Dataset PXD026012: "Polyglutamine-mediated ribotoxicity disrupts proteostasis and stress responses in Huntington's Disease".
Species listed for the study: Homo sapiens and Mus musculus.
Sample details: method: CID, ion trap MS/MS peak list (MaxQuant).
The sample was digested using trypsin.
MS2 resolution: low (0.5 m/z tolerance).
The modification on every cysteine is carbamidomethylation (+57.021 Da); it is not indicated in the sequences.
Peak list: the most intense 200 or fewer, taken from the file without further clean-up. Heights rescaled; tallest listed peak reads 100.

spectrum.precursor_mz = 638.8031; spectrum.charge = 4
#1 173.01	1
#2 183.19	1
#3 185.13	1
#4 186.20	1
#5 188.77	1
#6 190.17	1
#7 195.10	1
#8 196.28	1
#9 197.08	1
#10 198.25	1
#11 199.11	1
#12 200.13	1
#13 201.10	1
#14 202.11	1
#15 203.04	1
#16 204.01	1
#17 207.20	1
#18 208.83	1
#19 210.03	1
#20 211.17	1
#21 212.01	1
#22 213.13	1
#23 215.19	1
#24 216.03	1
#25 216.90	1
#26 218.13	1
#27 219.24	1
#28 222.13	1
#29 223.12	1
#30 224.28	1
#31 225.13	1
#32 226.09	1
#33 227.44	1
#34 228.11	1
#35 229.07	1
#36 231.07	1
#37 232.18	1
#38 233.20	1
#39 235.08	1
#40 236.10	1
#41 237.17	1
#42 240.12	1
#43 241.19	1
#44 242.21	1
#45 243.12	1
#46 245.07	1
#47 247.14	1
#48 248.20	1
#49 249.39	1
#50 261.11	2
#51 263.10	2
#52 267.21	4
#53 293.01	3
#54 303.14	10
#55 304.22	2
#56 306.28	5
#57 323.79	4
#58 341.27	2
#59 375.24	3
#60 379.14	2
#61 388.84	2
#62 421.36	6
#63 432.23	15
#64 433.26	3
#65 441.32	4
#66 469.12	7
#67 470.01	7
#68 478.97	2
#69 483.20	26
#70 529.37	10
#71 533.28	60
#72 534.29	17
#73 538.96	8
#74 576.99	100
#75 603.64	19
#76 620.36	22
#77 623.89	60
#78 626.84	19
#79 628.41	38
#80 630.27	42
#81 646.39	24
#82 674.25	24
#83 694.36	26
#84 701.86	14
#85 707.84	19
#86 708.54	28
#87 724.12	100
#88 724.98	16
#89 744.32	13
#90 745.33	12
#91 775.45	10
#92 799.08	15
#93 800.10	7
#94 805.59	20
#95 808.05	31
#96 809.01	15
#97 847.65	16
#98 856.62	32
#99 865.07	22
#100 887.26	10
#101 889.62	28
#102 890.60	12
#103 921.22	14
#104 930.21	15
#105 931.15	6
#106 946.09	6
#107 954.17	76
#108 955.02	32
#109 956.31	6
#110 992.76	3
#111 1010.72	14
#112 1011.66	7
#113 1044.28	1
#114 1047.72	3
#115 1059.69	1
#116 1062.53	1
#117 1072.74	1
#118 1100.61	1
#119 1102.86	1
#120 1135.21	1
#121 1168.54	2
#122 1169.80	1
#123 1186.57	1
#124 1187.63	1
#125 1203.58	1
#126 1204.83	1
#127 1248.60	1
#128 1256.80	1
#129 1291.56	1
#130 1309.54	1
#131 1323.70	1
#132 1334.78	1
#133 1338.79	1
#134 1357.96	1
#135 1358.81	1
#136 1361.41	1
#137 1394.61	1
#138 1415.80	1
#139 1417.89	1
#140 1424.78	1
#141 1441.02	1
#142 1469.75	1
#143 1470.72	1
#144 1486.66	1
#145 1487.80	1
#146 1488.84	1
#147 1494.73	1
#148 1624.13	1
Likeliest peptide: HQEGEIFDTEKEK(carb)YEITEQR, tentative; HQEGEIFDTEK(carb)EKYEITEQR, tentative
Too few site-determining ions to place the modification firmly.
Measured neutral mass: 2551.183 Da
Peak identities (best match):
- 267.21: y4(2+)
- 303.14: y2
- 323.79: y5(2+)
- 421.36: b7(2+)
- 432.23: y3
- 433.26: y3 isotope
- 478.97: b8(2+)
- 529.37: b9(2+)
- 533.28: y4
- 534.29: y4 isotope
- 628.41: y5-H2O
- 646.39: y5
- 674.25: b16(3+)
- 694.36: b6
- 707.84: b17(3+)
- 775.45: y6
- 799.08: y12(2+) or b13-H2O(2+)
- 808.05: b13(2+)
- 847.65: y13-H2O(2+)
- 856.62: y13(2+)
- 889.62: b14(2+)
- 930.21: y14(2+)
- 954.17: b15(2+)
- 956.31: b8
- 1010.72: b16(2+)